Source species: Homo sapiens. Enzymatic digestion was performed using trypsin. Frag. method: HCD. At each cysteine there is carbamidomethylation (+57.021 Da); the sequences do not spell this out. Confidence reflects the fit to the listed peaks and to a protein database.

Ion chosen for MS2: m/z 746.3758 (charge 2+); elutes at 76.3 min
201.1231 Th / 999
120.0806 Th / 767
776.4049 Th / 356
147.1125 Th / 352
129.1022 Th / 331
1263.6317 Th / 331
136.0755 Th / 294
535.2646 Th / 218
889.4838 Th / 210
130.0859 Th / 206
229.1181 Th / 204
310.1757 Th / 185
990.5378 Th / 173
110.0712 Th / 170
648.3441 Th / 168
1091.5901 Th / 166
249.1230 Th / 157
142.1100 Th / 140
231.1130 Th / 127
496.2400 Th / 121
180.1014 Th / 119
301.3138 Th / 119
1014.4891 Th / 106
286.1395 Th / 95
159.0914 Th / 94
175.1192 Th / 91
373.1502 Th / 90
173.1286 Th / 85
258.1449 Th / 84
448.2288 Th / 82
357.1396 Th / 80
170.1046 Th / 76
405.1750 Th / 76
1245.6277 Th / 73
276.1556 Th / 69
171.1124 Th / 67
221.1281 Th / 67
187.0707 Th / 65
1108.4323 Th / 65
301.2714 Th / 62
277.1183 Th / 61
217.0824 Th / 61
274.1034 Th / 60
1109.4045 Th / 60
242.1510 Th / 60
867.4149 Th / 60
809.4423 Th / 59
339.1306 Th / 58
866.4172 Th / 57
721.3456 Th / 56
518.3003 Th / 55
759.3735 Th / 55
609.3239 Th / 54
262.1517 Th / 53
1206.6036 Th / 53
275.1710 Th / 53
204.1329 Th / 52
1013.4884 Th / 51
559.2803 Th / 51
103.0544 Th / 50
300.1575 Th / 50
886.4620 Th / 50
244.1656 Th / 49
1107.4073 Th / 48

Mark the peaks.
159.0914 Imm-W; 171.1124 internal IG; 175.1192 y(1)+; 201.1231 a(2)+; 217.0824 internal DT; 229.1181 b(2)+; 242.1510 internal IQ; 258.1449 a(3)+; 262.1517 y(2)+; 274.1034 internal GDT; 286.1395 b(3)+; 448.2288 y(3)+; 535.2646 y(4)+; 648.3441 y(5)+; 759.3735 y(6)-NH3+; 776.4049 y(6)+; 889.4838 y(7)+; 990.5378 y(8)+; 1091.5901 y(9)+; 1206.6036 y(10)+; 1245.6277 y(11)-H2O+; 1263.6317 y(11)+

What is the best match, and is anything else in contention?
* DIGDTTIQLSWSR (confidence 99%)

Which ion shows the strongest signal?
m/z 201.1231 is a(2)+: the first 2 residues (DI), charge 1+, minus CO.

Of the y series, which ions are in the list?
y1, y2, y3, y4, y5, y6, y7, y8, y9, y10 and y11.